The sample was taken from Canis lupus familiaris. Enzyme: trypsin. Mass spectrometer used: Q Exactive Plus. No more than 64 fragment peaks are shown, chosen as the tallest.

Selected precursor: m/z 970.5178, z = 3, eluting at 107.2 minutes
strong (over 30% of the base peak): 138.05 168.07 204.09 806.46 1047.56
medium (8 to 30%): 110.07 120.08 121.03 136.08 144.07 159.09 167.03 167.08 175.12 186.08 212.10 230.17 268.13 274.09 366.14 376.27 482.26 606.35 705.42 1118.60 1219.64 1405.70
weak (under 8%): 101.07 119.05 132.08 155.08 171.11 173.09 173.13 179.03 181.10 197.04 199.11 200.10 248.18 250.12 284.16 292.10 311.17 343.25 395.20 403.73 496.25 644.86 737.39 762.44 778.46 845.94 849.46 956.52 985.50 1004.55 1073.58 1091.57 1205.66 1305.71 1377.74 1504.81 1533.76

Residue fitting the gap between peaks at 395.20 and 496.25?
The two peaks differ by 101.05; this matches threonine (T), residue mass 101.05.

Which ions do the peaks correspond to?
101.07 = imm(Q) | 120.08 = imm(F) | 136.08 = imm(Y) | 159.09 = imm(W) | 175.12 = y1 | 230.17 = whole tag | 311.17 = internal PNV | 395.20 = y3 | 496.25 = y4 | 606.35 = b3 | 705.42 = b4 | 737.39 = y6 | 778.46 = a5 | 806.46 = b5 | 1004.55 = b7 | 1047.56 = y9 | 1073.58 = b8-H2O | 1091.57 = b8 | 1118.60 = y10 | 1219.64 = y11 | 1305.71 = b10 | 1405.70 = y12 | 1504.81 = b12 | 1533.76 = y13

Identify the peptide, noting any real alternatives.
{"[TMT6plex]-FTQVTPTSLTAQWTAPNVQLTGYR": "secure"}

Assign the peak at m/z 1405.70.
The ion observed at m/z 1405.70 is y12. It represents the last 12 residues (WTAPNVQLTGYR), charge 1+.